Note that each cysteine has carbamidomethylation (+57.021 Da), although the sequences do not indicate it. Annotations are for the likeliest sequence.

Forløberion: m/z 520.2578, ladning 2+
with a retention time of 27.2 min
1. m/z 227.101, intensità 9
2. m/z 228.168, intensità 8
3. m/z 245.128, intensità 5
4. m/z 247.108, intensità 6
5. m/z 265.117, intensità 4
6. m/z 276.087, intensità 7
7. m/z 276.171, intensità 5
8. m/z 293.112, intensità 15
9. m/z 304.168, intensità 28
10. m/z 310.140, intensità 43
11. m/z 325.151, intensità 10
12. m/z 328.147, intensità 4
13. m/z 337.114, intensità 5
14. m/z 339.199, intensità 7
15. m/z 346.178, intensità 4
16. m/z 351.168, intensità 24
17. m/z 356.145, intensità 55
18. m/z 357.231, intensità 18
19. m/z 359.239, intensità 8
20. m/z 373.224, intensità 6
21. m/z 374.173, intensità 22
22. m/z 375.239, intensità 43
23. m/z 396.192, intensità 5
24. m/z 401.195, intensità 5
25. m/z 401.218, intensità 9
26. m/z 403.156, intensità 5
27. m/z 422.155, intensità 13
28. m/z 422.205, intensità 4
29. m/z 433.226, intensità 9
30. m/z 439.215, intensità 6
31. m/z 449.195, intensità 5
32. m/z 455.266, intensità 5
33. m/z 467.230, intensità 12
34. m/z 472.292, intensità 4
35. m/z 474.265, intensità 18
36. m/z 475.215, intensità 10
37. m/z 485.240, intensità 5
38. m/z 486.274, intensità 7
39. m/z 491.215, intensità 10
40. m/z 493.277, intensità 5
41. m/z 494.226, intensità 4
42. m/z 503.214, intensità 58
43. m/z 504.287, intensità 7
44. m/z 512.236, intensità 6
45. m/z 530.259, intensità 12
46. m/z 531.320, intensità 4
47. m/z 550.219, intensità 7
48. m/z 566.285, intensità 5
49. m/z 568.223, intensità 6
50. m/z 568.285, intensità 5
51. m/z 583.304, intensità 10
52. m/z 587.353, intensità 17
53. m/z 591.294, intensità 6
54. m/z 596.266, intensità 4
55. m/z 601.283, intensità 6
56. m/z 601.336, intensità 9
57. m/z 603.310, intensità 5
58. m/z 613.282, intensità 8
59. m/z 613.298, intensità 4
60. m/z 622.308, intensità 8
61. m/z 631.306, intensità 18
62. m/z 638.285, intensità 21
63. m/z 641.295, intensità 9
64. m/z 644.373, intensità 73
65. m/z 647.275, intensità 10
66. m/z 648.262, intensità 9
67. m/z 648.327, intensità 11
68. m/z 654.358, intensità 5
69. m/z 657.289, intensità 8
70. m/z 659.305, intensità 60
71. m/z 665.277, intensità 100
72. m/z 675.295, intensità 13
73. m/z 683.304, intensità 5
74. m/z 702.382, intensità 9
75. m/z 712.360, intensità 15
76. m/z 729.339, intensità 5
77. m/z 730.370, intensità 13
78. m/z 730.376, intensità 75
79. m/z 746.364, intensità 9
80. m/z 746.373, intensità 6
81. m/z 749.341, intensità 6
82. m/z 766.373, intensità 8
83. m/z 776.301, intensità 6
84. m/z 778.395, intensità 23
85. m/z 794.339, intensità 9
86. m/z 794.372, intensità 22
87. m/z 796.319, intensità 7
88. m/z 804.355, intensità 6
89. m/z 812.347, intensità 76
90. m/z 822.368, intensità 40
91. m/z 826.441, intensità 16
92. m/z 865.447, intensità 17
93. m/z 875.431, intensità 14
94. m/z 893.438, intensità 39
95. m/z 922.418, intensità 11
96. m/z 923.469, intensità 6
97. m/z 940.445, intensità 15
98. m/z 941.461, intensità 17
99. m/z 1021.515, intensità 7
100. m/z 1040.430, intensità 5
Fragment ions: 310.14 = y2, 568.22 = y4, 665.28 = y5, 812.35 = y6, 940.45 = y7, 228.17 = b2, 375.24 = b3, 472.29 = b4, 601.34 = b5, 730.38 = b6, 893.44 = b7, 293.11 = y2-NH3, 422.16 = y3-NH3, 550.22 = y4-H2O, 794.34 = y6-H2O, 357.23 = b3-H2O, 455.27 = b4-NH3, 712.36 = b6-H2O, 875.43 = b7-H2O, 702.38 = a6, 865.45 = a7, 356.15 = int PEE, 373.22 = int KFP, 374.17 = int FPE, 503.21 = int FPEE
Likeliest peptide: VKFPEEYQ, secure, 99%
Modifications: none
Elemental formula: C49H70N10O15
Monoisotopic mass: 1038.5022 Da
Explained intensity: 46%
Organism: Caulobacter vibrioides
Specificity: one end was not made by the enzyme
Residues the ladder does not order: none

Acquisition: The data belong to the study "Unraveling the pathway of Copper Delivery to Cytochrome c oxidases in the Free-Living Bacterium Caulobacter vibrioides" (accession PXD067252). The sample comes from Caulobacter vibrioides NA1000. Sample details: strain: NA1000; material: whole cells. Proteolysis was carried out with trypsin. The peptides were measured on timsTOF Pro.